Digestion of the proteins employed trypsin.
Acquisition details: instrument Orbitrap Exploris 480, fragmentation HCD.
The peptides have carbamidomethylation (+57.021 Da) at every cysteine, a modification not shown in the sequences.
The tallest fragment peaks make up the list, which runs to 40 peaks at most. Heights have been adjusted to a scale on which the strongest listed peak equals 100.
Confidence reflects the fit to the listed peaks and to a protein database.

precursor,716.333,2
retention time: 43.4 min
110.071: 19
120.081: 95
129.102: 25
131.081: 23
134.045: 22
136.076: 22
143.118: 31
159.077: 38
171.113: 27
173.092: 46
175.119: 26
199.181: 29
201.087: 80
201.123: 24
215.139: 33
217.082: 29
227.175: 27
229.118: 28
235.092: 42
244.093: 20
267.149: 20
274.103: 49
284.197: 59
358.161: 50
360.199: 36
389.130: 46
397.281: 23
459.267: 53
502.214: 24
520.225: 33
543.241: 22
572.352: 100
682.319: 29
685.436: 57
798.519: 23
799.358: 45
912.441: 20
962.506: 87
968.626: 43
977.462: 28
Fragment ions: 134.045 is y1 +D | 235.092 is y2 +T | 520.225 is y5 +LDG | 201.087 is b2 +AE | 543.241 is b6 | 799.358 is b9 +ANA | 912.441 is b10 +I | 217.082 is y2-H2O | 274.103 is y3-H2O | 389.130 is y4-H2O | 502.214 is y5-H2O | 173.092 is a2 | 244.093 is internal AGD
Top hit: AEAGDVANAILDGTD
Estimated probability: 90%
Next best: n/a
Modifications: none
Calculated monoisotopic mass: 1430.6525 Da
Bonds covered: 6 of 14
Cleavage: one end was not made by the enzyme
Stretches of unproven order: A1-E2, A3-V6, A7-A9, L11-G13